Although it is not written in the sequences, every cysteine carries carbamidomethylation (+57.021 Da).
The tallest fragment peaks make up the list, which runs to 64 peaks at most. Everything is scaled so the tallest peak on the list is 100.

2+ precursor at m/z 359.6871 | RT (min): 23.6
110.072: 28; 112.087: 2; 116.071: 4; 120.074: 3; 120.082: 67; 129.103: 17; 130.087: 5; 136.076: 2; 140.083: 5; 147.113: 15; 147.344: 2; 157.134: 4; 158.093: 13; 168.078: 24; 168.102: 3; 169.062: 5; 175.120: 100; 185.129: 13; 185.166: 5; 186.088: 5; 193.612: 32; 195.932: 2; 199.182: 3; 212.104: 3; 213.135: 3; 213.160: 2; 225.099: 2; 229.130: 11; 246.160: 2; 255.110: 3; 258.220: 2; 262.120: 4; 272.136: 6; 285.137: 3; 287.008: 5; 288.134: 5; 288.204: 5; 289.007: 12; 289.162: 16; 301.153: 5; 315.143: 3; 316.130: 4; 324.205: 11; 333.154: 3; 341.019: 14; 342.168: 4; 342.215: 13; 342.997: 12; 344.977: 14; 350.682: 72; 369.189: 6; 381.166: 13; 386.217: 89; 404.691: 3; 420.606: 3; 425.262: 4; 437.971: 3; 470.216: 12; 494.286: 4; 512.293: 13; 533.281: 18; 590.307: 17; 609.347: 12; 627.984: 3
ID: QGFPNR (confidence 98%)
Molecular formula: C31H47N11O9
Monoisotopic mass: 717.3558 Da
Mass error: +5.3 ppm
Cleavages seen: 5 of 5
Observed mass: 717.360 Da
Fragment annotation:
mz,ion
112.087,immonium R-NH3
120.082,immonium F
158.093,a2
168.078,b2-H2O
169.062,b2-NH3
175.120,y1
186.088,b2
212.104,internal PN
272.136,y2-NH3
289.162,y2
315.143,b3-H2O
316.130,b3-NH3
333.154,b3
350.682,precursor-H2O^2+
369.189,y3-NH3
386.217,y3
533.281,y4
590.307,y5

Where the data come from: Biological source: Homo sapiens. The digesting enzyme was trypsin. Which fragmentation method? HCD.